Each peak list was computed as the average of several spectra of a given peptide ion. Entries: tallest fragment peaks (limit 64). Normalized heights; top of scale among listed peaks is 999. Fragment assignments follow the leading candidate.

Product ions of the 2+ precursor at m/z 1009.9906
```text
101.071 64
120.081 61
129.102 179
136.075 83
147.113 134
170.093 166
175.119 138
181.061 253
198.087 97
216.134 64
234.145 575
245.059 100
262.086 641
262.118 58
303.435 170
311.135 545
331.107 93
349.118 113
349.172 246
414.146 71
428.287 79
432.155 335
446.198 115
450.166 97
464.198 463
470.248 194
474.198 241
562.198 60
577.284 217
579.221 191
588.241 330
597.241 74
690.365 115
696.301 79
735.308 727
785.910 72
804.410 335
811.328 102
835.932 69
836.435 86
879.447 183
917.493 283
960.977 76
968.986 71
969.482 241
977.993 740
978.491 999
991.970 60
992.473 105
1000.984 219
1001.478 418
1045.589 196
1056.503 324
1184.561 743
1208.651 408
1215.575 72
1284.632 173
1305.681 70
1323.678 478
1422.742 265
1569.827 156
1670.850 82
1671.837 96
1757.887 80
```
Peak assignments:
120.081 → imm F
129.102 → y1-H2O
136.075 → imm Y
147.113 → y1
198.087 → b2-CH4SO
216.134 → y2-H2O
234.145 → y2
245.059 → b2-NH3
262.086 → b2
331.107 → b3-H2O
349.118 → b3
349.172 → y3
432.155 → b4-H2O
450.166 → b4
464.198 → y4
577.284 → y5
579.221 → b5-H2O
690.365 → y6
696.301 → b6
804.410 → y7
811.328 → b7
879.447 → y15^2
917.493 → y8
977.993 → precursor-CH4SO^2
978.491 → precursor-CH4SO^2 iso1
1000.984 → precursor-H2O^2
1001.478 → precursor-NH3^2
1045.589 → y9
1208.651 → y10
1215.575 → b10
1323.678 → y11
1422.742 → y12
1569.827 → y13
1757.887 → y15
Ranking:
#1 NM[Oxidation]STFVDYKINLIDDSK (prob. 0.99)
Modifications: oxidation on M2 | Matched intensity: 61% | Bond coverage: 15 of 16 | Order not shown by the fragments: N1-M2

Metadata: The sample analysed here came from Escherichia coli. Fragmented using HCD.